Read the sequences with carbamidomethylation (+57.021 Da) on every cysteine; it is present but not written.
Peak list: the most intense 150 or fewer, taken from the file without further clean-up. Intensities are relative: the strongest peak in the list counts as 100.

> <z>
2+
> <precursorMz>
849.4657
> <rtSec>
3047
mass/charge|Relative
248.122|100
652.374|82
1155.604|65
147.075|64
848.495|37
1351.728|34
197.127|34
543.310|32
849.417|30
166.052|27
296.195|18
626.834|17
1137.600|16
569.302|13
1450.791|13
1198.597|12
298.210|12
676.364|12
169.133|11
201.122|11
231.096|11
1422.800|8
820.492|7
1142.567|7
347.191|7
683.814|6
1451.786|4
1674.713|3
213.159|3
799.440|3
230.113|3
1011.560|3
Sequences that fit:
* RPLAVDPVYGSPVVTQ (confidence 90%)
Modifications: none
Elemental formula: C77H124N20O23
Monoisotopic mass: 1696.9148 Da
Cleavages seen: 7 of 15
Peptide ends: one end was not made by the enzyme
Order not fixed by the main ion series: R1-D6, P7-Y9, G10-S11
Fragment annotation: 147.075 (y1) | 248.122 (y2) | 347.191 (y3) | 543.310 (y5) | 652.374 (b6) | 1011.560 (b9) | 1155.604 (b11) | 626.834 (b12++) | 1351.728 (b13) | 676.364 (b13++) | 1450.791 (b14) | 230.113 (y2-H2O) | 231.096 (y2-NH3) | 1137.600 (b11-H2O) | 569.302 (b11-H2O++) | 1422.800 (a14) | 169.133 (int PV-CO) | 197.127 (int PV) | 201.122 (int VT) | 296.195 (int PVV) | 1451.786 (b14 iso1)

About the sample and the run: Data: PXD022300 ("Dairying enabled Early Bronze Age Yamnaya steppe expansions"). The sample: organism: Homo sapiens; material: dental calculus (ancient). The digestion used trypsin. Mass spectrometer used: Q Exactive HF.